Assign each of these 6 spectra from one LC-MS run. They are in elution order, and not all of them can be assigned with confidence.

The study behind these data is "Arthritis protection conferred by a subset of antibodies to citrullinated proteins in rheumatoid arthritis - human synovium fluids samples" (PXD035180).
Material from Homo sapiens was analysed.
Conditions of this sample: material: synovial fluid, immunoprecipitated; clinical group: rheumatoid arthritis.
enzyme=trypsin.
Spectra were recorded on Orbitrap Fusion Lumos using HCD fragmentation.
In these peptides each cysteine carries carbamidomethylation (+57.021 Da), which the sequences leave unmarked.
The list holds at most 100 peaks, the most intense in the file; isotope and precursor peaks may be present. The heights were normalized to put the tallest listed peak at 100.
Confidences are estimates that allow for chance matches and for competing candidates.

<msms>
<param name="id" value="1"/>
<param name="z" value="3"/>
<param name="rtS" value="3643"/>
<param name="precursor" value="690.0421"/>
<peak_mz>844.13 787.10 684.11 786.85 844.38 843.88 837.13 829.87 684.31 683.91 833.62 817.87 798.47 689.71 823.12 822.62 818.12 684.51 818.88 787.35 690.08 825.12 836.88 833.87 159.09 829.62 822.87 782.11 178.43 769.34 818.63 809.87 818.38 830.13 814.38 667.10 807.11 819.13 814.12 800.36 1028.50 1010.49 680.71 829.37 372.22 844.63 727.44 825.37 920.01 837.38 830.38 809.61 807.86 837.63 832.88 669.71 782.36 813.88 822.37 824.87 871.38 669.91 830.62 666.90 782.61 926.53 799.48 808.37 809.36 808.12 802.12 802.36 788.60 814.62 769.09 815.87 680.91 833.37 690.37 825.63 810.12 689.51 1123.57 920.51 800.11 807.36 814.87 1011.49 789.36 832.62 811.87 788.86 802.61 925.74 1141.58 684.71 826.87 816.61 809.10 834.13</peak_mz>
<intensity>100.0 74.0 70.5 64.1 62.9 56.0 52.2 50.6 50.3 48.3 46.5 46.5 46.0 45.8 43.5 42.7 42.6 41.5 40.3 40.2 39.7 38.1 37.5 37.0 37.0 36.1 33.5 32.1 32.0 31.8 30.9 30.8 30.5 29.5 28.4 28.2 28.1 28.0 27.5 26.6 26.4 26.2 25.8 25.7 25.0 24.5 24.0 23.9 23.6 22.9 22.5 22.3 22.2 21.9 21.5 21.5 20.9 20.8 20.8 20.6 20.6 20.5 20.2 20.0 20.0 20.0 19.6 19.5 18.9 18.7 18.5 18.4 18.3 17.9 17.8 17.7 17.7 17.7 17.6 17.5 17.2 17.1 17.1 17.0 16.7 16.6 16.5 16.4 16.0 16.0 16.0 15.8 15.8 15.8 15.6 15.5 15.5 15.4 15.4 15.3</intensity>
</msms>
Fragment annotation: y3 (372.22) | precursor 3+ (689.71) | y6 (727.44) | y7 (798.47) | y7 isotope (799.48) | y16 2+ (920.01) | y16 2+ isotope (920.51) | y8 (926.53) | b9-H2O (1010.49) | b9-H2O isotope (1011.49) | b9 (1028.50) | b10-H2O (1123.57) | b10 (1141.58)
Suggested sequence: EVTQRLN(+0.98)GEIQALELPQK selected as M+1
Confidence: 30%

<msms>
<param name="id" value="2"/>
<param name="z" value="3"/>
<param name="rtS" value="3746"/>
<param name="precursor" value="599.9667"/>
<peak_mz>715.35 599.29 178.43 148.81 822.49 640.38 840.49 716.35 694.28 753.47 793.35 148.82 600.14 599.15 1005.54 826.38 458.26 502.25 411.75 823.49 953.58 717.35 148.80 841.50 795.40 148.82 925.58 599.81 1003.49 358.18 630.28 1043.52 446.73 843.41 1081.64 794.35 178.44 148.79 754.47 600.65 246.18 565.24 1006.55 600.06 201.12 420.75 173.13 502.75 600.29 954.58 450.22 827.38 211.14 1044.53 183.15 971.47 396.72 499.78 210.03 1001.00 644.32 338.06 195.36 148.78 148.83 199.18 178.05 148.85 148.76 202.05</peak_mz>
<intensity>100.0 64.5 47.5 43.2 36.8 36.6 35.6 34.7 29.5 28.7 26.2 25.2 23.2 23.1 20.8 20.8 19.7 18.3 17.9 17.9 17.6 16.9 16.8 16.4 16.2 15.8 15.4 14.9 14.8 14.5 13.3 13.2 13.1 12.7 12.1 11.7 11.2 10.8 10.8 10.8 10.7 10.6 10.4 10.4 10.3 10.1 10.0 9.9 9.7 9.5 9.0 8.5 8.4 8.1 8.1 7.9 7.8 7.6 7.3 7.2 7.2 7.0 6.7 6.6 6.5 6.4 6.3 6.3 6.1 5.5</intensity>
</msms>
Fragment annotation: b7 2+ (446.73) | y3 (450.22) | y8 2+ (502.25) | y8 2+ isotope (502.75) | y4 (565.24) | y5-CH4SO (630.28) | y5 (694.28) | y6 (793.35) | y6 isotope (794.35) | b6 (795.40) | y8 (1003.49) | b8 (1005.54) | b8 isotope (1006.55)
Suggested sequence: LKSW(+3.99)FEPLVEDM(+15.99)QR
Confidence: 30%

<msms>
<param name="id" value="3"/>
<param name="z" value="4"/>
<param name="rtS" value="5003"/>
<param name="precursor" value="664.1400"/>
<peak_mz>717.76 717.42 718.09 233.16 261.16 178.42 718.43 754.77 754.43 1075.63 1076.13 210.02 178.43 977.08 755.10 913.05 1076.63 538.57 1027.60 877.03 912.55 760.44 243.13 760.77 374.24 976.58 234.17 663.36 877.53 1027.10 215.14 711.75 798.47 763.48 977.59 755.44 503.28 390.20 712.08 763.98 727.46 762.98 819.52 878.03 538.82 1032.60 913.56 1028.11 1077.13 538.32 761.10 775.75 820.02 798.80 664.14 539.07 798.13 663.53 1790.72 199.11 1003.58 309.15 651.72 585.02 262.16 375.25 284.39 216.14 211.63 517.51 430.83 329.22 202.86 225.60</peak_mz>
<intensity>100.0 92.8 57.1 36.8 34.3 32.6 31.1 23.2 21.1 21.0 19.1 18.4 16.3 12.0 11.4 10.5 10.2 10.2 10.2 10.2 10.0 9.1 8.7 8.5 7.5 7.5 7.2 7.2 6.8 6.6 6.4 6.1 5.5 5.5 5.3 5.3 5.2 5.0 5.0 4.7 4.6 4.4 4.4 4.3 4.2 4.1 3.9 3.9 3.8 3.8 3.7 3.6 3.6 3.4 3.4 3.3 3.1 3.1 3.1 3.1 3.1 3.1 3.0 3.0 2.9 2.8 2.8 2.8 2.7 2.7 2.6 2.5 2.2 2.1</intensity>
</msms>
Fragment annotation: int. PT (199.11) | int. IT (215.14) | a2 (233.16) | a2 isotope (234.17) | int. LE (243.13) | b2 (261.16) | b2 isotope (262.16) | b3 (374.24) | b3 isotope (375.25) | int. FLE (390.20) | b4 (503.28) | y16 3+ (585.02) | y20 3+ (717.42) | y20 3+ isotope (717.76) | y20 3+ 2nd isotope (718.09) | y20 3+ 3rd isotope (718.43) | y13 2+ (727.46) | y21 3+ (760.44) | y21 3+ isotope (760.77) | y21 3+ 2nd isotope (761.10) | y14 2+ (762.98) | y14 2+ isotope (763.48) | y14 2+ 2nd isotope (763.98) | y22 3+ (798.13) | y22 3+ isotope (798.47) | y22 3+ 2nd isotope (798.80) | y15 2+ (819.52) | y15 2+ isotope (820.02) | y16 2+ (877.03) | y16 2+ isotope (877.53) | y16 2+ 2nd isotope (878.03) | y17 2+ (912.55) | y17 2+ isotope (913.05) | y17 2+ 2nd isotope (913.56) | y18 2+ (976.58) | y18 2+ isotope (977.08) | y18 2+ 2nd isotope (977.59) | y19 2+ (1027.10) | y19 2+ isotope (1027.60) | y19 2+ 2nd isotope (1028.11) | y20 2+ (1075.63) | y20 2+ isotope (1076.13) | y20 2+ 2nd isotope (1076.63) | y20 2+ 3rd isotope (1077.13)
Suggested sequence: LFLEPTQADIALLKLSRPAVITDK selected as M+1
Confidence: 90%
Intensity explained: 74%
Bond coverage: 10 of 23
Taxon: Homo sapiens

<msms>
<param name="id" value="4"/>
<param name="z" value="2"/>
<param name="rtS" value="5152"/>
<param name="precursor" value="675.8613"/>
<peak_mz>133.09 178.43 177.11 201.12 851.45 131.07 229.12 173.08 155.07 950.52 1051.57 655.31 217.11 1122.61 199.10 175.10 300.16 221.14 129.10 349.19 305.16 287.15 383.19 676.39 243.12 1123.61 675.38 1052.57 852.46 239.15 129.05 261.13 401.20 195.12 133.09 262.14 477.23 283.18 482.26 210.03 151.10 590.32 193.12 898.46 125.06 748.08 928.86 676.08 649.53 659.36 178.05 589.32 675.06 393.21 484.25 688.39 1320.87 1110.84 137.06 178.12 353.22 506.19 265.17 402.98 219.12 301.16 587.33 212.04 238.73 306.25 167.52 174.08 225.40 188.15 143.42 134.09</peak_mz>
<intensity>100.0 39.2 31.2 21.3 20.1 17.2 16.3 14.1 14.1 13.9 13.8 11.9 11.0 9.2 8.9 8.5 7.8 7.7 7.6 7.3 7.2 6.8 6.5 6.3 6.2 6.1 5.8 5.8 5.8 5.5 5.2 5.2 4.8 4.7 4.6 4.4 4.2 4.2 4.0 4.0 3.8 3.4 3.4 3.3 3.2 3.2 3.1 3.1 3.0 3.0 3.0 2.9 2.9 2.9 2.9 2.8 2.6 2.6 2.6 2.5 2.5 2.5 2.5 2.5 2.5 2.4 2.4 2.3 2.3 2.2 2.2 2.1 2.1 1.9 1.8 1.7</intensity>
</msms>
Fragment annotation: a2 (201.12) | b2 (229.12) | b3 (300.16) | b3 isotope (301.16) | b4-H2O (383.19) | b4 (401.20) | int. VYVD (477.23) | b5-H2O (482.26) | y5 (589.32) | y6 (688.39) | y7 (851.45) | y7 isotope (852.46) | y8 (950.52) | y9 (1051.57) | y9 isotope (1052.57) | y10 (1122.61) | y10 isotope (1123.61)
Suggested sequence: DLATVYVDVLKD
Confidence: 99%
Intensity explained: 25%
Bond coverage: 6 of 11
Taxon: Homo sapiens

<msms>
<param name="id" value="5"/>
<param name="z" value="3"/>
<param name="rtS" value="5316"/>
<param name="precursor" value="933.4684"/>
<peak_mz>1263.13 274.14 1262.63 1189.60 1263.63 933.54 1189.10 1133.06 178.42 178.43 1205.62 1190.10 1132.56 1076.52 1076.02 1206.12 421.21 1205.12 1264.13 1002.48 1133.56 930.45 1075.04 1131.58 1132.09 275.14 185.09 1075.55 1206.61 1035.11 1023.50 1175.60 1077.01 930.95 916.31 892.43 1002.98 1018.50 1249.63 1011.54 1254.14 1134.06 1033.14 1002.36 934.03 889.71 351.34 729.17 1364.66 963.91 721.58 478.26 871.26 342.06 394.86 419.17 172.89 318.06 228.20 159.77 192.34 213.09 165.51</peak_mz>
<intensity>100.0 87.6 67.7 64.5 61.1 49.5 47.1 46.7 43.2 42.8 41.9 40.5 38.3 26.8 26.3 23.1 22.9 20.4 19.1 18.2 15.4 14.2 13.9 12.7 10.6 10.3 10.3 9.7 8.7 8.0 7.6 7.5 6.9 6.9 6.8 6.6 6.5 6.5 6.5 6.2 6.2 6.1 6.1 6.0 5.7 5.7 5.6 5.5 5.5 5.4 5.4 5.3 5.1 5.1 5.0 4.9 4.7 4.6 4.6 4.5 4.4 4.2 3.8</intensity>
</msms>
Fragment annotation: a2 (185.09) | b2 (213.09) | y3 (274.14) | y3 isotope (275.14) | y4 (421.21) | b17 2+ (930.45) | b17 2+ isotope (930.95) | b19 2+ (1002.48) | b19 2+ isotope (1002.98) | b20 2+ (1076.02) | b20 2+ isotope (1076.52) | b20 2+ 2nd isotope (1077.01) | b21 2+ (1132.56) | b21 2+ isotope (1133.06) | b21 2+ 2nd isotope (1133.56) | b21 2+ 3rd isotope (1134.06) | b22 2+ (1189.10) | b22 2+ isotope (1189.60) | b22 2+ 2nd isotope (1190.10) | b23 2+ (1262.63) | b23 2+ isotope (1263.13) | b23 2+ 2nd isotope (1263.63) | b23 2+ 3rd isotope (1264.13)
Suggested sequence: DPKKGHIYQGSEADSVFSGFLIFPSA selected as M+1
Confidence: 90%
Intensity explained: 63%
Bond coverage: 7 of 25
Taxon: Homo sapiens

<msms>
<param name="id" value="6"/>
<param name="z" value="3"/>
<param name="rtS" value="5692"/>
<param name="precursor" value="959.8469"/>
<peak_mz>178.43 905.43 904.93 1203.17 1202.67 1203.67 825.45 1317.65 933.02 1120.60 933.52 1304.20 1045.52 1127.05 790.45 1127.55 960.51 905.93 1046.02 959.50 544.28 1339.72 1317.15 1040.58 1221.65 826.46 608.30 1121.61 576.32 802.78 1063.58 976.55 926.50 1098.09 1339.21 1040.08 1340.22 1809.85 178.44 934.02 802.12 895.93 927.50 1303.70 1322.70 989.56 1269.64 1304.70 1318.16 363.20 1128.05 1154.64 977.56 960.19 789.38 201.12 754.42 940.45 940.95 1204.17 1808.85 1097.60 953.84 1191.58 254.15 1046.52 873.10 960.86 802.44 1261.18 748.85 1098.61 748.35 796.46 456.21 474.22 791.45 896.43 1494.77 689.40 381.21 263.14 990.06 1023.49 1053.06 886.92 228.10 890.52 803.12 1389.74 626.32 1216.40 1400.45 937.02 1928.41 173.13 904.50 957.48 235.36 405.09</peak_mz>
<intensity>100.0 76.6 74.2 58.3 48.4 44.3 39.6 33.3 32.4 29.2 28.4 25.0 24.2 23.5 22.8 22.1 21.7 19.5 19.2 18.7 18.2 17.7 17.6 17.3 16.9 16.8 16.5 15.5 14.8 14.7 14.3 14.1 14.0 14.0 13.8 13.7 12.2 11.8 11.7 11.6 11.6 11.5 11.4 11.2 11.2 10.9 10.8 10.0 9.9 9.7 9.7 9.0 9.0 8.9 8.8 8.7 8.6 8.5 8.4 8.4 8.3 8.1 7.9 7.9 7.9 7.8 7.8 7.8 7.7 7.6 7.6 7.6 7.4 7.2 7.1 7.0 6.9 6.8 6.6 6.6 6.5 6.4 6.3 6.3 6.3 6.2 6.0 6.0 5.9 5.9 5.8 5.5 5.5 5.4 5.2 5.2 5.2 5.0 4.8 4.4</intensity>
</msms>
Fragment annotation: a2 (173.13) | b2 (201.12) | b3-H2O (254.15) | b5-H2O (456.21) | b5 (474.22) | y16 2+ (796.46) | y18 2+ (904.50) | y19 2+ (933.02) | y19 2+ isotope (933.52) | y19 2+ 2nd isotope (934.02) | precursor-H2O 3+ (953.84) | y20 2+ (989.56) | y20 2+ isotope (990.06) | y21 2+ (1040.08) | y21 2+ isotope (1040.58) | y22 2+ (1097.60) | y22 2+ isotope (1098.09) | y22 2+ 2nd isotope (1098.61) | y24 2+ (1202.67) | y24 2+ isotope (1203.17) | y24 2+ 2nd isotope (1203.67) | y24 2+ 3rd isotope (1204.17) | b27 2+ (1303.70) | b27 2+ isotope (1304.20) | b27 2+ 2nd isotope (1304.70) | y27 2+ (1339.21) | y27 2+ isotope (1339.72) | y27 2+ 2nd isotope (1340.22) | y28 2+ (1389.74)
Suggested sequence: VTASDPLDTLGSEGALSPGGVAS(+27.99)LLRLPR
Confidence: 15%
Competing matches: VTASDPLDTLGSEGALS(+27.99)PGGVASLLRLPR (15%)